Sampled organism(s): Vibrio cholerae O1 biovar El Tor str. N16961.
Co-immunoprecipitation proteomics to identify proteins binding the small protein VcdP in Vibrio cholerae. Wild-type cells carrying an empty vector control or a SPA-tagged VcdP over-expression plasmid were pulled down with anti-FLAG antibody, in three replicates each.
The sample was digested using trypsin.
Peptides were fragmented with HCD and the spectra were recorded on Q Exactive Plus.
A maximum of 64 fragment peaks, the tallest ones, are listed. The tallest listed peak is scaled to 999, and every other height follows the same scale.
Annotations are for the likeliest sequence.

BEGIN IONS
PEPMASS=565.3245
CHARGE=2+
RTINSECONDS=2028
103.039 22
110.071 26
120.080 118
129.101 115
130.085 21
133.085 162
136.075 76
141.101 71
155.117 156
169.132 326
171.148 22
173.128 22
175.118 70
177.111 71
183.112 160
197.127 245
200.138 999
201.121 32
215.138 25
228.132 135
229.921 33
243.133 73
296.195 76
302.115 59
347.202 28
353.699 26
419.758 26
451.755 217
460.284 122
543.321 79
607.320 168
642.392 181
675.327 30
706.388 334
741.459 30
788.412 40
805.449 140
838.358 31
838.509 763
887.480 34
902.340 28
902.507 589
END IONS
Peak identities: 200.138 [a2], 838.509 [y8-CH4SO], 902.507 [y8], 706.388 [y6], 169.132 [internal PV-CO], 197.127 [internal PV], 451.755 [y8 2+], 642.392 [y6-CH4SO], 607.320 [y5], 805.449 [y7], 228.132 [b2], 460.284 [y4], 543.321 [y5-CH4SO], 296.195 [internal PVV], 175.118 [y1], 741.459 [y7-CH4SO], 347.202 [y3], 419.758 [y8-CH4SO 2+], 353.699 [y6 2+], 215.138 [internal LT]
Peptide: NIPVVM[Oxidation]LTAR
Probability: 99%
Precursor mass error: +1.7 ppm; Bond coverage: 7 of 9; Protein: Phosphate regulon transcriptional regulatory protein PhoB (VC_0719, Q9KU11); Residues: 76-85; Observed mass: 1128.634 Da